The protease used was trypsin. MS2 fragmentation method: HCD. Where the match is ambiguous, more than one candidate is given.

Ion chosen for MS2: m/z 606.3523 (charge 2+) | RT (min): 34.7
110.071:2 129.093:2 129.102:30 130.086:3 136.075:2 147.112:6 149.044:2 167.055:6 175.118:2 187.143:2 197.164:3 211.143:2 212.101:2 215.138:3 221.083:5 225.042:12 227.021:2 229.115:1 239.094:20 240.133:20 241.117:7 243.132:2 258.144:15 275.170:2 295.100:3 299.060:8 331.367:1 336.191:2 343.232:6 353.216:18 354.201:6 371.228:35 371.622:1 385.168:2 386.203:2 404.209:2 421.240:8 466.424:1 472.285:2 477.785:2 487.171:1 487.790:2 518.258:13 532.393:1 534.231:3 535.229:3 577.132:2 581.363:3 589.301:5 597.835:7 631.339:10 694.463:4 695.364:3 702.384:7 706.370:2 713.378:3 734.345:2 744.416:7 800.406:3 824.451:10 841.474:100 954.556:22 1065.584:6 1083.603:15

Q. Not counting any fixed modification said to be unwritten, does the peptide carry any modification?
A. No, nothing to report.

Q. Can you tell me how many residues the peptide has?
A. The peptide has 10 residues.

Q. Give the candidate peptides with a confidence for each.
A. {"KEIPLLNQEK": 0.99}

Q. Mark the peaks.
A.
147.112  y1
404.209  y3
518.258  y4
631.339  y5
744.416  y6
841.474  y7
421.240  y7++
954.556  y8
477.785  y8++
1083.603  y9
258.144  b2
371.228  b3
581.363  b5
1065.584  b9
129.102  y1-H2O
130.086  y1-NH3
386.203  y3-H2O
824.451  y7-NH3
240.133  b2-H2O
241.117  b2-NH3
353.216  b3-H2O
354.201  b3-NH3
343.232  a3
597.835  precursor-NH3++
211.143  internal IP
215.138  internal EI-CO
243.132  internal EI
695.364  internal PLLNQE

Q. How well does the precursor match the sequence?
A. The theoretical value, m/z 606.3533, yields a relative error of -1.7 ppm.